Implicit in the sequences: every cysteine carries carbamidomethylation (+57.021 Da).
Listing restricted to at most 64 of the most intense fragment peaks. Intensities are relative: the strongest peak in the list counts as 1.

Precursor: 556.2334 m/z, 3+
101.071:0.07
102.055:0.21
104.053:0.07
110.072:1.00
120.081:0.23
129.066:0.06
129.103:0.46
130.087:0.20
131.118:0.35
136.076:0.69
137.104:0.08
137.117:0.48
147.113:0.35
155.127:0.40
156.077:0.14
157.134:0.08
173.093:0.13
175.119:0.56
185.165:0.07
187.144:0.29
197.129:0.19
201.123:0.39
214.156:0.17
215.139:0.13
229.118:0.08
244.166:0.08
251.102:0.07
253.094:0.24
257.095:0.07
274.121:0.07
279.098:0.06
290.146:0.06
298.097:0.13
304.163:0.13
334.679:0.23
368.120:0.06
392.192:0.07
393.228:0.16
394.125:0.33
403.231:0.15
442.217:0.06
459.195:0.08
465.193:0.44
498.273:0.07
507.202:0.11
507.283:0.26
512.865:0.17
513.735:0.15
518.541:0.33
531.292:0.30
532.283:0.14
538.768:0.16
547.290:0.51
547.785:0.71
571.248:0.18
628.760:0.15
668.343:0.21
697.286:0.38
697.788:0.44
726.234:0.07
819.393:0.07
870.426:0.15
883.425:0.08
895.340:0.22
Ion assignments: 175.12 = y1 +R | 290.15 = y2 +D | 403.23 = y3 +L | 531.29 = y4 +Q | 668.34 = y5 +H | 334.68 = y5^2 | 392.19 = y6^2 +D | 513.74 = y8^2 +NE | 571.25 = y9^2 +N[Deamidated] | 628.76 = y10^2 +D | 697.29 = y11^2 +H | 465.19 = y11^3 | 518.54 = y12^3 +C | 274.12 = b2 +LC | 368.12 = int HDN[Deamidated] | 101.07 = imm Q | 102.06 = imm E | 110.07 = imm H | 697.79 = y11^2 iso1
Best match: LCHDN[Deamidated]NEDHQLDR
Estimated probability: 90%
Competing matches: LCHDNN[Deamidated]EDHQLDR, probability 5%
The fragments leave the site open.
PTMs: deamidation on N5
Molecular formula: C65H99N23O27S
Monoisotopic mass: 1665.6801 Da
Error: -1.1 ppm
Explained intensity: 36%
Bonds covered: 11 of 12
Protein: RING finger and CHY zinc finger domain-containing protein 1 (RCHY1, Q96PM5)
Location: 42-54
Precursor neutral mass: 1665.678 Da

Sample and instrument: Organism: Homo sapiens. Recorded for this sample: material: formalin-fixed paraffin-embedded tumor tissue; clinical group: diffuse large B-cell lymphoma; mixed: patient tumor and super-SILAC cell line standard; extract: tryptic peptides, strong anion exchange fractionation. The protease used was trypsin. Precursor fragmentation: HCD.